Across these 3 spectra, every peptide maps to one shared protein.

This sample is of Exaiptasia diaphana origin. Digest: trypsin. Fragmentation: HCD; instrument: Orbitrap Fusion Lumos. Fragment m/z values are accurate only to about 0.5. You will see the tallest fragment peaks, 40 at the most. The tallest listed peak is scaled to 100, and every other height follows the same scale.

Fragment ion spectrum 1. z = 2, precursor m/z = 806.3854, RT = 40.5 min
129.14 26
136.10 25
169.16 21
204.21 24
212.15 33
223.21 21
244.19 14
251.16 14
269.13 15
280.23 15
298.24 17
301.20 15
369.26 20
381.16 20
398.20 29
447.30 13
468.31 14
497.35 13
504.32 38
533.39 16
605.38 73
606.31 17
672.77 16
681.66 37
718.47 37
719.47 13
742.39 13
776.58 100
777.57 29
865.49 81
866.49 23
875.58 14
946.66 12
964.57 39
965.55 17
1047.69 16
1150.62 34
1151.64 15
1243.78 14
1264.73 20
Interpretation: YSPNGEVFITGGADGK, probability 99%
Explained peaks: y(1)-H2O 129.14, y(2) 204.21, a(2) 223.21, b(2) 251.16, y(3)-H2O 301.20, y(5) 447.30, y(6) 504.32, y(7) 605.38, y(7) isotope 606.31, y(14)++ 681.66, y(8) 718.47, y(8) isotope 719.47, y(9) 865.49, y(9) isotope 866.49, y(10)-H2O 946.66, y(10) 964.57, y(10) isotope 965.55, y(12) 1150.62, y(12) isotope 1151.64, y(13) 1264.73

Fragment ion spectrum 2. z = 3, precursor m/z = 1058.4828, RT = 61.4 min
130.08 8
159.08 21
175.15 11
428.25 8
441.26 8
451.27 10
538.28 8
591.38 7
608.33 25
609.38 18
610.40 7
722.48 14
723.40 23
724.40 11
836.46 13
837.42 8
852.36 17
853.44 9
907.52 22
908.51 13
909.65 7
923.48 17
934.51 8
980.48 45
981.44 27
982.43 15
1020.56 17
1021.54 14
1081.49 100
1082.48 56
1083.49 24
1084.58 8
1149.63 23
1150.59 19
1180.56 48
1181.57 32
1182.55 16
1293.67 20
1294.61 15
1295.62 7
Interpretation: GAHNASALNALEWTDNNTLVTGAEDC(cam)C(cam)LR, probability 99%
Explained peaks: imm(W) 159.08, y(1) 175.15, b(5) 451.27, b(6) 538.28, y(4) 608.33, b(8) 722.48, y(5) 723.40, y(5) isotope 724.40, b(9) 836.46, b(9) isotope 837.42, y(6) 852.36, y(6) isotope 853.44, b(10) 907.52, b(10) isotope 908.51, y(7) 923.48, y(8) 980.48, y(8) isotope 981.44, b(11) 1020.56, y(9) 1081.49, y(9) isotope 1082.48, b(12) 1149.63, b(12) isotope 1150.59, y(10) 1180.56, y(10) isotope 1181.57, y(11) 1293.67, y(11) isotope 1294.61

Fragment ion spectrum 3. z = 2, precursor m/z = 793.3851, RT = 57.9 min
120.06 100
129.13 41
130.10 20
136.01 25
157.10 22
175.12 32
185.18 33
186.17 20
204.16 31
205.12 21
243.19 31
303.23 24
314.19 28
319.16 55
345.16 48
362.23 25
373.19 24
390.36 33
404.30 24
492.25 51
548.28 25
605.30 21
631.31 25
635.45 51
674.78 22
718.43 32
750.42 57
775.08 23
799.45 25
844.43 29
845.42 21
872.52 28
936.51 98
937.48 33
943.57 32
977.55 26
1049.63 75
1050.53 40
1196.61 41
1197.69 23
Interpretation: FGNAFLWDSGSTVGK, probability 99%
Explained peaks: y(1)-H2O 129.13, y(2) 204.16, b(2) 205.12, y(3) 303.23, b(3) 319.16, a(4) 362.23, b(4)-NH3 373.19, b(4) 390.36, y(4) 404.30, y(6) 548.28, y(7) 635.45, y(8) 750.42, y(9) 936.51, y(9) isotope 937.48, y(10) 1049.63, y(10) isotope 1050.53, y(11) 1196.61, y(11) isotope 1197.69

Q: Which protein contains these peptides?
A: Actin-interacting protein 1 (A0A913X0L7).

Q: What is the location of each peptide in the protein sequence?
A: FGNAFLWDSGSTVGK (127-141), YSPNGEVFITGGADGK (197-212), GAHNASALNALEWTDNNTLVTGAEDCCLR (574-602).

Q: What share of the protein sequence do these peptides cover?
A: Together they cover 60 out of 608 residues (10%).